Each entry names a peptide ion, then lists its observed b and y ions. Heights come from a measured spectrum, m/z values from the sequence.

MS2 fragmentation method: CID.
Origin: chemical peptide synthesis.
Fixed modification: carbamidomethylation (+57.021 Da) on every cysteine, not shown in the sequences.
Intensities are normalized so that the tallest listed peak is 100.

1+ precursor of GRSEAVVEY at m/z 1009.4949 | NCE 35
(301.162, 2) b(3)
(410.192, 1) y(3)
(430.204, 13) b(4)
(501.242, 5) b(5)
(600.310, 11) b(6)
(699.378, 21) b(7)
(828.421, 100) b(8)
(952.473, 2) y(8)

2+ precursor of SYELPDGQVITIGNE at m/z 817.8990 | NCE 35
(251.103, 6) b(2)
(262.103, 2) y(2)
(319.125, 27) y(3)
(380.145, 23) b(3)
(432.209, 8) y(4)
(493.229, 41) b(4)
(533.257, 79) y(5)
(646.341, 40) y(6)
(705.309, 11) b(6)
(745.409, 87) y(7)
(762.330, 16) b(7)
(873.468, 10) y(8)
(890.389, 54) b(8)
(930.489, 12) y(9)
(989.457, 40) b(9)
(1045.516, 7) y(10)
(1102.542, 98) b(10)
(1142.569, 100) y(11)
(1203.589, 12) b(11)
(1255.653, 7) y(12)
(1316.673, 77) b(12)
(1373.695, 4) b(13)
(1487.738, 3) b(14)

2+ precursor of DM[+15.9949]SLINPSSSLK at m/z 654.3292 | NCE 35
(260.197, 2) y(2)
(263.070, 14) b(2)
(347.229, 4) y(3)
(350.102, 10) b(3)
(366.698, 1) y(7)++
(423.240, 2) y(8)++
(434.261, 6) y(4)
(463.186, 25) b(4)
(479.782, 2) y(9)++
(521.293, 6) y(5)
(523.298, 7) y(10)++
(576.270, 36) b(5)
(596.816, 9) y(11)++
(618.346, 100) y(6)
(690.313, 15) b(6)
(732.389, 96) y(7)
(787.365, 6) b(7)
(845.473, 95) y(8)
(874.398, 6) b(8)
(958.557, 14) y(9)
(961.430, 4) b(9)
(1045.589, 36) y(10)
(1048.462, 2) b(10)
(1161.546, 4) b(11)

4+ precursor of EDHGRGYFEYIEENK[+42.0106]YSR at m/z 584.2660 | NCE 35
(175.119, 2) y(1)
(213.111, 3) y(3)++
(262.151, 16) y(2)
(298.164, 3) y(4)++
(355.185, 10) y(5)++
(419.706, 8) y(6)++
(425.214, 61) y(3)
(456.539, 9) b(11)+++
(481.709, 1) b(8)++
(484.228, 7) y(7)++
(499.553, 9) b(12)+++
(540.770, 2) y(8)++
(542.567, 11) b(13)+++
(546.231, 7) b(9)++
(561.595, 2) y(12)+++
(595.258, 12) b(5)
(627.762, 37) b(10)++
(632.636, 2) y(14)+++
(637.283, 100) b(15)+++
(684.304, 41) b(11)++
(686.823, 3) y(10)++
(691.638, 13) b(16)+++
(697.329, 1) y(16)+++
(709.363, 17) y(5)
(720.648, 8) b(17)+++
(748.826, 36) b(12)++
(813.347, 18) b(13)++
(815.343, 1) b(7)
(838.405, 8) y(6)
(870.368, 12) b(14)++
(955.421, 14) b(15)++
(967.448, 4) y(7)

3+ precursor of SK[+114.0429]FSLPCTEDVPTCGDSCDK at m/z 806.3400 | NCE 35
(262.140, 1) y(2)
(312.618, 1) y(5)++
(330.177, 3) b(2)
(341.129, 1) y(6)++
(421.144, 1) y(7)++
(422.170, 2) y(3)
(471.668, 2) y(8)++
(477.246, 5) b(3)
(509.202, 7) y(4)
(518.250, 3) b(8)++
(520.195, 70) y(9)++
(564.278, 3) b(4)
(569.729, 11) y(10)++
(582.771, 2) b(9)++
(624.229, 4) y(5)
(627.242, 2) y(11)++
(640.285, 10) b(10)++
(677.362, 67) b(5)
(681.251, 30) y(6)
(689.819, 37) b(11)++
(691.764, 5) y(12)++
(738.345, 2) b(12)++
(742.287, 10) y(13)++
(774.414, 12) b(6)
(788.869, 32) b(13)++
(822.303, 1) y(14)++
(841.281, 11) y(7)
(868.885, 2) b(14)++
(870.829, 68) y(15)++
(897.395, 2) b(15)++
(927.371, 6) y(16)++
(934.445, 3) b(7)
(942.329, 7) y(8)
(954.909, 4) b(16)++
(970.887, 6) y(17)++
(998.425, 2) b(17)++
(1035.493, 4) b(8)
(1039.382, 100) y(9)
(1044.421, 7) y(18)++
(1078.440, 3) b(18)++
(1135.954, 4) b(19)++
(1138.450, 5) y(10)
(1164.535, 3) b(9)
(1253.477, 4) y(11)
(1279.562, 5) b(10)
(1378.631, 24) b(11)

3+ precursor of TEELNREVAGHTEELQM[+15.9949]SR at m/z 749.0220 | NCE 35
(231.098, 4) b(2)
(262.151, 4) y(2)
(360.140, 8) b(3)
(372.188, 1) b(6)++
(409.186, 9) y(3)
(436.709, 3) b(7)++
(473.224, 13) b(4)
(486.243, 2) b(8)++
(505.235, 2) y(8)++
(521.762, 2) b(9)++
(537.245, 23) y(4)
(550.273, 1) b(10)++
(573.764, 16) y(9)++
(587.267, 8) b(5)
(602.275, 9) y(10)++
(618.802, 75) b(11)++
(637.793, 23) y(11)++
(650.329, 39) y(5)
(669.326, 68) b(12)++
(687.328, 20) y(12)++
(733.847, 25) b(13)++
(743.368, 41) b(6)
(779.372, 39) y(6)
(798.368, 64) b(14)++
(829.899, 4) y(14)++
(854.910, 39) b(15)++
(872.411, 24) b(7)
(886.921, 5) y(15)++
(908.414, 73) y(7)
(918.940, 30) b(16)++
(943.463, 17) y(16)++
(971.479, 31) b(8)
(992.457, 20) b(17)++
(1007.984, 39) y(17)++
(1009.462, 100) y(8)
(1035.974, 10) b(18)++
(1042.516, 50) b(9)
(1072.505, 2) y(18)++
(1099.538, 63) b(10)
(1146.521, 3) y(9)
(1203.542, 7) y(10)
(1236.597, 10) b(11)
(1274.579, 3) y(11)

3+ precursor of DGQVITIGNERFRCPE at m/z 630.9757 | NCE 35
(245.113, 3) y(2)
(301.114, 10) b(3)
(400.183, 12) b(4)
(497.232, 2) y(7)++
(513.267, 7) b(5)
(554.254, 8) y(8)++
(561.245, 3) y(4)
(582.764, 19) y(9)++
(592.307, 5) b(11)++
(614.314, 6) b(6)
(639.306, 6) y(10)++
(665.841, 1) b(12)++
(689.830, 56) y(11)++
(708.313, 3) y(5)
(727.398, 5) b(7)
(743.892, 2) b(13)++
(746.372, 100) y(12)++
(784.420, 3) b(8)
(795.906, 56) y(13)++
(823.907, 10) b(14)++
(859.936, 2) y(14)++
(864.414, 3) y(6)
(872.433, 19) b(15)++
(888.446, 1) y(15)++